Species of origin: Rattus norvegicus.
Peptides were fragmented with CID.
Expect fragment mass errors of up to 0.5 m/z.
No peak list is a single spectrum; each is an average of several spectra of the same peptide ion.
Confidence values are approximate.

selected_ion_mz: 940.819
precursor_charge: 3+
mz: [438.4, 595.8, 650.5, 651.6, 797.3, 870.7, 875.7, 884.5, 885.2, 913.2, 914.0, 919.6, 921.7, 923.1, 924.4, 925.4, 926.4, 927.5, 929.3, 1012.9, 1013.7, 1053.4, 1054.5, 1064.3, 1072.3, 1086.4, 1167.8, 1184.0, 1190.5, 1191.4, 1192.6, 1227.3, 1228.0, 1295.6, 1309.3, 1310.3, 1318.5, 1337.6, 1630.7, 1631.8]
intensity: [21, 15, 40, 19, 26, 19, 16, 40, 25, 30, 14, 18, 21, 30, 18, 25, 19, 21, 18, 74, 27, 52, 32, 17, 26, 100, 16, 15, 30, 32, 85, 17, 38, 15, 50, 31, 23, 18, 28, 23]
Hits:
#1 RLGALSGAGALSLATYGAHGAQFPDAYGK - 99%
Chemical formula: C126H194N36O38
Calculated mass: 2819.4355 Da
Residues the ladder does not order: R1-L11, S12-Y16, G17-A18, P24-D25
Explained peaks: 797.3 [y7]; 925.4 [y8 +Q]; 1053.4 [y10 +GA]; 1190.5 [y11 +H]; 595.8 [y11++]; 1318.5 [y13 +GA]; 927.5 [y18++]; 1630.7 [b18]; 884.5 [b19++ +H]; 913.2 [b20++ +G]; 1012.9 [b22++ +AQ]; 1086.4 [b23++ +F]; 1192.6 [b25++ +PD]; 1228.0 [b26++ +A]; 1309.3 [b27++ +Y]; 1337.6 [b28++ +G]; 926.4 [y8 M+1]; 1631.8 [b18 M+1]